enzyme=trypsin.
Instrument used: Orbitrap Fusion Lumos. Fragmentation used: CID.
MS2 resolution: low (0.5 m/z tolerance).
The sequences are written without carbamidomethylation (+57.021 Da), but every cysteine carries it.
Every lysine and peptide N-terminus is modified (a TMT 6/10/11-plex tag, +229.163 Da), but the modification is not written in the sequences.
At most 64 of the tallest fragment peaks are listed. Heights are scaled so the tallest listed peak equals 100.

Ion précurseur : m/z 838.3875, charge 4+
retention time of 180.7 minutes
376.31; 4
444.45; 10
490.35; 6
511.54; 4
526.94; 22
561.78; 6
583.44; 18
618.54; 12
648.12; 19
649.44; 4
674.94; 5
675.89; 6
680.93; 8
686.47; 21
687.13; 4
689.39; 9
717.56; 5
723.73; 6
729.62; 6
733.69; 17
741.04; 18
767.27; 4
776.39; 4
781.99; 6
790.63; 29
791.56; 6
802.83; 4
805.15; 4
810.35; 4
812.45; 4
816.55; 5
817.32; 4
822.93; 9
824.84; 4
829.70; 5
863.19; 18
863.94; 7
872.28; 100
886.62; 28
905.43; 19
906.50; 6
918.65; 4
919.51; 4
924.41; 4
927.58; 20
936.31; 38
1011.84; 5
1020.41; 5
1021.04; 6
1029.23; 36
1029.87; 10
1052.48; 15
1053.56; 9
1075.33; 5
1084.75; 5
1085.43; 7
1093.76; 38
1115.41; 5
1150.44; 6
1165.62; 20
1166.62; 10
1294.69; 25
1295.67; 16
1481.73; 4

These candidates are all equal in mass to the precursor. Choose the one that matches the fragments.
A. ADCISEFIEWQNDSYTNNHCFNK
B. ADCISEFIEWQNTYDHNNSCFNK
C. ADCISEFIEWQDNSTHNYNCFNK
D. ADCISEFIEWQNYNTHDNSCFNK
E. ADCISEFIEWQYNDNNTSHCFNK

(E)

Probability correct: 99%
Peaks accounted for: 376.31 = y1+ | 490.35 = y2+ | 526.94 = b7++ | 561.78 = y7++ | 583.44 = b8++ | 648.12 = b9++ | 675.89 = y9++ | 686.47 = y14+++ | 689.39 = b4+ | 733.69 = y10++ | 741.04 = b10++ | 776.39 = b5+ | 790.63 = y11++ | 805.15 = b11++ | 863.19 = y12-H2O++ | 872.28 = y12++ | 886.62 = b12++ | 905.43 = b6+ | 906.50 = b6+ 13C | 936.31 = y13++ | 1029.23 = y14++ | 1052.48 = b7+ | 1053.56 = b7+ 13C | 1093.76 = y15++ | 1165.62 = b8+ or b17++ | 1294.69 = b9+ | 1295.67 = b9+ 13C